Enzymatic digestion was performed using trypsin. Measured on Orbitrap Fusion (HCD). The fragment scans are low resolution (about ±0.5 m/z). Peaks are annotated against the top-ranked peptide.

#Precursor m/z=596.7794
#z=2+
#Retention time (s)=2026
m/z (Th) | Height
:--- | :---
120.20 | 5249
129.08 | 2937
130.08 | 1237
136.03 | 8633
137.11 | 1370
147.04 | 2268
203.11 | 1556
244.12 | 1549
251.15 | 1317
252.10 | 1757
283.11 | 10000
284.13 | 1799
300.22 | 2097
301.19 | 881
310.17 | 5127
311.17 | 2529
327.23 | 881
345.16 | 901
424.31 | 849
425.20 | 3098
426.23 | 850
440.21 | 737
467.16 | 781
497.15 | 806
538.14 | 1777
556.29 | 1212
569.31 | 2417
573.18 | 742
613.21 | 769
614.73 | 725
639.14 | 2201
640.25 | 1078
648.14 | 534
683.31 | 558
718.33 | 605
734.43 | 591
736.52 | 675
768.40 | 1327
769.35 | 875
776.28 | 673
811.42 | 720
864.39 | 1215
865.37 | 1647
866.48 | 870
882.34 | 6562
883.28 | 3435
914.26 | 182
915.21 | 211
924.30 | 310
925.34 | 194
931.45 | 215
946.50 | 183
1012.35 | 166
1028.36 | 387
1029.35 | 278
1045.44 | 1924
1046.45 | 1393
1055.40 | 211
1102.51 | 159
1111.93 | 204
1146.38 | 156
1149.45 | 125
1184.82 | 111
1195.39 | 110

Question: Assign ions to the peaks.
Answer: y_1 +K = 147.04; y_2 +Y = 310.17; y_4 +ID = 538.14; y_7 +NET = 882.34; y_8 +Y = 1045.44; b_2 +FY = 311.17; b_8 = 1046.45; y_1-H2O = 129.08; y_7-H2O = 864.39; a_2 = 283.11; y_3 or b_3 = 425.20; y_6 or b_6 = 768.40; b_7-H2O or y_7-NH3 = 865.37; immonium Y = 136.03

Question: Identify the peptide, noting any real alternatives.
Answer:
#1 FYNETIDYK - 99%

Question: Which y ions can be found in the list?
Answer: y1, y2, y4, y7 and y8.

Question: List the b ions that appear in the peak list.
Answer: b2 and b8.

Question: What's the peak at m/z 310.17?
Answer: It is y_2 at m/z 310.17: the last 2 residues (YK), charge 1+.

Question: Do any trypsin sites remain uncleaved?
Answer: Missed sites: 0.